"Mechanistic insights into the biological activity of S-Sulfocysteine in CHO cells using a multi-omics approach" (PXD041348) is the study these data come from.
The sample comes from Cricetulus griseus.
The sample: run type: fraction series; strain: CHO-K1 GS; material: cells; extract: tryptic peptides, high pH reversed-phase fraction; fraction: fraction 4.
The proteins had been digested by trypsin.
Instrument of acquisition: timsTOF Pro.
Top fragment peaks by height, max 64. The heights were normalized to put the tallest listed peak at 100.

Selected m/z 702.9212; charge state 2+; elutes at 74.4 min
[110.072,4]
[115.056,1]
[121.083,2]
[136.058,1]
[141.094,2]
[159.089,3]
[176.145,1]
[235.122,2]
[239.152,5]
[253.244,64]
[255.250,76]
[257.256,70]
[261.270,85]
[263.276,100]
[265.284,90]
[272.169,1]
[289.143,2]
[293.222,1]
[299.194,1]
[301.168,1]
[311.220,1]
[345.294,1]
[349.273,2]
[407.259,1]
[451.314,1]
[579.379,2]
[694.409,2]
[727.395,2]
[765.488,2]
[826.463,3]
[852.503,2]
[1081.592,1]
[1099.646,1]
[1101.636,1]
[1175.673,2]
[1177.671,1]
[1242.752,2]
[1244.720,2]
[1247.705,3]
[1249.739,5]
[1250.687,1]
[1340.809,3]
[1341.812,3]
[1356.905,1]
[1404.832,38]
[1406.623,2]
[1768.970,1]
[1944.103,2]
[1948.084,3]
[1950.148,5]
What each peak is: {"parent": 1404.832, "b5": 826.463, "b4": 727.395, "y2": 579.379, "y5": 852.503, "parent-NH3(2+)": 694.409, "y4": 765.488, "y1": 451.314}
Candidate: [+304.2071]-TFSSVQK[+304.2071] (confidence 0.90)
Mods: a TMTpro tag on the N-terminus and a TMTpro tag on K7 | Formula: C51[13C]14H107N11[15N]4O18 | Precursor mass error: +0.6 ppm | Share of listed intensity explained: 8% | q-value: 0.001 | Protein: Golgi integral membrane protein 4 (Golim4, G3HQ97) | Protein positions: 302-308 | Protein's organism: Cricetulus griseus | Precursor neutral mass: 1403.828 Da